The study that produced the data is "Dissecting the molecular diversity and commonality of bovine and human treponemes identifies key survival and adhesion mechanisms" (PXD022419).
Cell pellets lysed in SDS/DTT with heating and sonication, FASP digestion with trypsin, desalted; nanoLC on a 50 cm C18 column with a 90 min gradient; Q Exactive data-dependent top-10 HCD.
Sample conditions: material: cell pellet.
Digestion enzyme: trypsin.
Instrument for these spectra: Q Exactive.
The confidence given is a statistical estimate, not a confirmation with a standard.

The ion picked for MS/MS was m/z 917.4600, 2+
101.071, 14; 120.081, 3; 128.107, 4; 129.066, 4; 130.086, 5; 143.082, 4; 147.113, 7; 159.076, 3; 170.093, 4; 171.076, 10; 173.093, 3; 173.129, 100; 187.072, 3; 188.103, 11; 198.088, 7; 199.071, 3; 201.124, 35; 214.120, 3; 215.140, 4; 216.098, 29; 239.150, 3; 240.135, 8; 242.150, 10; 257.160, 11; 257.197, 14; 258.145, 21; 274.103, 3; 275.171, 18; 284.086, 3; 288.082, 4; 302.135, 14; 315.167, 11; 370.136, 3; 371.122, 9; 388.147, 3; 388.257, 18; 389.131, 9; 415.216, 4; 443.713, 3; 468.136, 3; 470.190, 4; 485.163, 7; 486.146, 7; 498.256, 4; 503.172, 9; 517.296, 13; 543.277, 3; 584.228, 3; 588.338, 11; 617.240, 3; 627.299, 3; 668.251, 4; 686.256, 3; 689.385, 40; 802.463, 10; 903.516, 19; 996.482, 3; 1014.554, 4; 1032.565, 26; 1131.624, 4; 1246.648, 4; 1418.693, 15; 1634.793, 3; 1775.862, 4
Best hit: TVNTGDDVETITAEIQK (0.99)
Precursor error: +2.8 ppm
Share of listed intensity explained: 78%
Backbone bonds with an ion: 14 of 16
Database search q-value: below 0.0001
Source protein: Molybdopterin molybdenumtransferase (HMPREF9195_00630, A0AA87TFV8)
Protein positions: 209-225
Measured neutral mass: 1832.905 Da
Ions assigned: immonium Q = 101.071, y1-NH3 = 130.086, y1 = 147.113, TG internal = 159.076, TA internal = 173.093, a2 = 173.129, NT-CO internal = 188.103, NT-H2O internal = 198.088, b2 = 201.124, VN internal = 214.120, TI internal = 215.140, NT internal = 216.098, IQ internal = 242.150, y2-H2O = 257.160, y2-NH3 = 258.145, TGD internal = 274.103, y2 = 275.171, GDD internal = 288.082, TAE internal = 302.135, b3 = 315.167, NTGD internal = 388.147, y3 = 388.257, TGDD internal = 389.131, ITAE internal = 415.216, y4 = 517.296, y5 = 588.338, b7-NH3 = 686.256, y6 = 689.385, y7 = 802.463, y8 = 903.516, y9-H2O = 1014.554, y9 = 1032.565, y10 = 1131.624, y11 = 1246.648, y13 = 1418.693